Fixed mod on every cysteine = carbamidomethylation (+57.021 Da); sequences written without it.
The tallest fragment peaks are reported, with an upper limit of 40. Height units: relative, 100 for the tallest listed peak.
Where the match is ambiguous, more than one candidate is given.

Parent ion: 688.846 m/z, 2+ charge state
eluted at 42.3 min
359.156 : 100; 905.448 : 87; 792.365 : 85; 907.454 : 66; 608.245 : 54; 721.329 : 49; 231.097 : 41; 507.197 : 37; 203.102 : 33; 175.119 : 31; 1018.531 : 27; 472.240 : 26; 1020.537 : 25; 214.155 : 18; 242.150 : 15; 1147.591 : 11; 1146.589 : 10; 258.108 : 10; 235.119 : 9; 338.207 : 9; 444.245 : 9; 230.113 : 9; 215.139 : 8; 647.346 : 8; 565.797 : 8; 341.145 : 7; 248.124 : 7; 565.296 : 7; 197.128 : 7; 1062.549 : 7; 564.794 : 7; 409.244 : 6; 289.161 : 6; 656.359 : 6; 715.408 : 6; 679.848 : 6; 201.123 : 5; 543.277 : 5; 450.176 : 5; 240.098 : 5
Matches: {"TEQILALTGCDR": "high, 99%"}
Modified residues: only the fixed ones
Elemental formula: C56H97N17O21S
Theoretical neutral mass: 1375.6766 Da
Share of listed intensity explained: 81%
Bonds covered: 9 of 11
Source protein: Transaldolase A (talA, P0A869)
Organism: Escherichia coli
Measured neutral mass: 1375.677 Da
Order not shown by the fragments: T1-E2, C10-D11
Matched peaks:
* 359.156 = b3
* 905.448 = y8
* 792.365 = y7
* 608.245 = y5
* 721.329 = y6
* 231.097 = b2
* 507.197 = y4
* 203.102 = a2
* 175.119 = y1
* 1018.531 = y9
* 472.240 = b4
* 214.155 = int. QI-CO
* 242.150 = int. QI
* 1147.591 = y10 isotope
* 1146.589 = y10
* 258.108 = int. EQ
* 444.245 = a4
* 230.113 = int. EQ-CO
* 215.139 = int. LT
* 565.797 = y10-H2O^2 2nd isotope
* 341.145 = b3-H2O
* 565.296 = y10-H2O^2 isotope
* 197.128 = int. LT-H2O
* 564.794 = y10-H2O^2
* 656.359 = b6
* 450.176 = y3
* 240.098 = int. EQ-H2O

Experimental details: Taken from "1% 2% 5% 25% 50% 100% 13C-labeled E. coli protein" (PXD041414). The sample was prepared from Escherichia coli. The sample: material: cells; medium: M9 minimal medium with glucose; extract: TCA-acetone protein extract, FASP tryptic digest; treatment: 13C-glucose labelling; dose: 5% 13C atom abundance. Digest: trypsin. Fragment spectra were generated by HCD and measured on Orbitrap Fusion.